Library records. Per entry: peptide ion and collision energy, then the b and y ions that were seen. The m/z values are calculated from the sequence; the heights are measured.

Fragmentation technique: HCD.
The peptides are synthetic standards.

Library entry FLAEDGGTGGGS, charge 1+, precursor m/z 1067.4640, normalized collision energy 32
m/z=163.07 int=7.0 id=y2 | m/z=220.09 int=5.0 id=y3 | m/z=261.16 int=100.0 id=b2 | m/z=277.11 int=30.0 id=y4 | m/z=332.20 int=49.0 id=b3 | m/z=378.16 int=39.0 id=y5 | m/z=435.18 int=23.0 id=y6 | m/z=461.24 int=19.0 id=b4 | m/z=492.20 int=41.0 id=y7 | m/z=576.27 int=20.0 id=b5
m/z=607.23 int=30.0 id=y8 | m/z=633.29 int=7.0 id=b6 | m/z=690.31 int=9.0 id=b7 | m/z=736.27 int=14.0 id=y9 | m/z=791.36 int=9.0 id=b8 | m/z=807.31 int=19.0 id=y10 | m/z=848.38 int=5.0 id=b9 | m/z=905.40 int=5.0 id=b10 | m/z=920.40 int=2.0 id=y11 | m/z=962.42 int=2.0 id=b11

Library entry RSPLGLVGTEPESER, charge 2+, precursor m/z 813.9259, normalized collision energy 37
m/z=175.12 int=75.0 id=y1 | m/z=244.14 int=22.0 id=b2 | m/z=304.16 int=6.0 id=y2 | m/z=391.19 int=45.0 id=y3 | m/z=454.28 int=7.0 id=b4 | m/z=511.30 int=6.0 id=b5 | m/z=617.29 int=100.0 id=y5 | m/z=624.38 int=16.0 id=b6 | m/z=723.45 int=16.0 id=b7 | m/z=746.33 int=6.0 id=y6
m/z=780.47 int=8.0 id=b8 | m/z=847.38 int=4.0 id=y7 | m/z=881.52 int=10.0 id=b9 | m/z=904.40 int=33.0 id=y8 | m/z=1003.47 int=20.0 id=y9 | m/z=1010.56 int=76.0 id=b10 | m/z=1116.55 int=8.0 id=y10 | m/z=1173.57 int=24.0 id=y11 | m/z=1236.66 int=21.0 id=b12 | m/z=1286.66 int=6.0 id=y12
m/z=1323.69 int=2.0 id=b13 | m/z=1383.71 int=31.0 id=y13 | m/z=1452.73 int=14.0 id=b14 | m/z=1470.74 int=17.0 id=y14

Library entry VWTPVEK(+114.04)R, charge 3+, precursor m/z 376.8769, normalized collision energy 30
m/z=175.12 int=18.0 id=y1 | m/z=286.15 int=32.0 id=b2 | m/z=323.19 int=2.0 id=y4 2+ | m/z=371.71 int=100.0 id=y5 2+ | m/z=387.20 int=16.0 id=b3 | m/z=417.26 int=40.0 id=y2 | m/z=422.24 int=13.0 id=y6 2+ | m/z=477.76 int=3.0 id=b7 2+ | m/z=484.26 int=3.0 id=b4 | m/z=546.30 int=89.0 id=y3
m/z=645.37 int=61.0 id=y4 | m/z=742.42 int=62.0 id=y5 | m/z=843.47 int=3.0 id=y6

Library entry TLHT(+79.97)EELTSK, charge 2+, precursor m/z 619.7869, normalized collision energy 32
m/z=147.11 int=14.0 id=y1 | m/z=215.14 int=7.0 id=b2 | m/z=234.14 int=21.0 id=y2 | m/z=335.19 int=17.0 id=y3 | m/z=352.20 int=21.0 id=b3 | m/z=448.28 int=8.0 id=y4 | m/z=512.72 int=100.0 id=y8 2+ | m/z=569.26 int=8.0 id=y9 2+ | m/z=577.32 int=6.0 id=y5 | m/z=662.25 int=4.0 id=b5
m/z=706.36 int=11.0 id=y6 | m/z=791.30 int=12.0 id=b6 | m/z=887.38 int=8.0 id=y7 | m/z=904.38 int=5.0 id=b7 | m/z=1024.43 int=9.0 id=y8

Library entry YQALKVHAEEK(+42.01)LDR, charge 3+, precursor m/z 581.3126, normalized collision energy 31
m/z=175.12 int=9.0 id=y1 | m/z=290.15 int=3.0 id=y2 | m/z=292.13 int=27.0 id=b2 | m/z=363.17 int=6.0 id=b3 | m/z=403.23 int=6.0 id=y3 | m/z=451.73 int=1.0 id=y7 2+ | m/z=456.26 int=1.0 id=b8 2+ | m/z=520.26 int=14.0 id=y8 2+ | m/z=569.80 int=10.0 id=y9 2+ | m/z=573.34 int=5.0 id=y4
m/z=633.84 int=17.0 id=y10 2+ | m/z=690.39 int=18.0 id=y11 2+ | m/z=702.38 int=8.0 id=y5 | m/z=725.90 int=100.0 id=y12 2+ | m/z=789.93 int=13.0 id=y13 2+ | m/z=831.42 int=12.0 id=y6 | m/z=902.46 int=26.0 id=y7 | m/z=1039.52 int=30.0 id=y8 | m/z=1138.59 int=14.0 id=y9 | m/z=1266.68 int=3.0 id=y10

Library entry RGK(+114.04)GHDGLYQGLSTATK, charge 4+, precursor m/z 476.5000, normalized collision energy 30
m/z=147.11 int=7.0 id=y1 | m/z=248.16 int=16.0 id=y2 | m/z=254.14 int=2.0 id=y5 2+ | m/z=310.68 int=2.0 id=y6 2+ | m/z=319.20 int=14.0 id=y3 | m/z=325.68 int=2.0 id=b5 2+ | m/z=383.19 int=6.0 id=b6 2+ | m/z=409.54 int=1.0 id=b10 3+ | m/z=411.70 int=23.0 id=b7 2+ | m/z=420.25 int=15.0 id=y4
m/z=468.24 int=100.0 id=b8 2+ | m/z=495.25 int=1.0 id=b13 3+ | m/z=507.28 int=73.0 id=y5 | m/z=549.78 int=54.0 id=b9 2+ | m/z=613.80 int=11.0 id=b10 2+ | m/z=620.36 int=10.0 id=y6 | m/z=642.32 int=55.0 id=b11 2+ | m/z=650.35 int=4.0 id=b5 | m/z=677.38 int=51.0 id=y7 | m/z=698.86 int=2.0 id=b12 2+
m/z=765.38 int=4.0 id=b6 | m/z=805.44 int=2.0 id=y8 | m/z=822.40 int=2.0 id=b7 | m/z=935.48 int=6.0 id=b8 | m/z=1098.54 int=1.0 id=b9

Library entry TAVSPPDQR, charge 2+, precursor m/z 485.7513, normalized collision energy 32
m/z=173.09 int=78.0 id=b2 | m/z=175.12 int=5.0 id=y1 | m/z=258.13 int=4.0 id=y4 2+ | m/z=272.16 int=18.0 id=b3 | m/z=303.18 int=50.0 id=y2 | m/z=306.66 int=77.0 id=y5 2+ | m/z=350.17 int=6.0 id=y6 2+ | m/z=359.19 int=8.0 id=b4 | m/z=418.20 int=5.0 id=y3 | m/z=515.26 int=27.0 id=y4
m/z=612.31 int=87.0 id=y5 | m/z=699.34 int=100.0 id=y6 | m/z=798.41 int=41.0 id=y7 | m/z=869.45 int=2.0 id=y8

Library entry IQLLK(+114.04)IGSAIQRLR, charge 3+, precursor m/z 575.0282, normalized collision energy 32
m/z=175.12 int=3.0 id=y1 | m/z=242.15 int=19.0 id=b2 | m/z=355.23 int=6.0 id=b3 | m/z=450.77 int=6.0 id=y8 2+ | m/z=507.31 int=12.0 id=y9 2+ | m/z=628.38 int=20.0 id=y10 2+ | m/z=684.93 int=34.0 id=y11 2+ | m/z=741.47 int=100.0 id=y12 2+ | m/z=805.50 int=29.0 id=y13 2+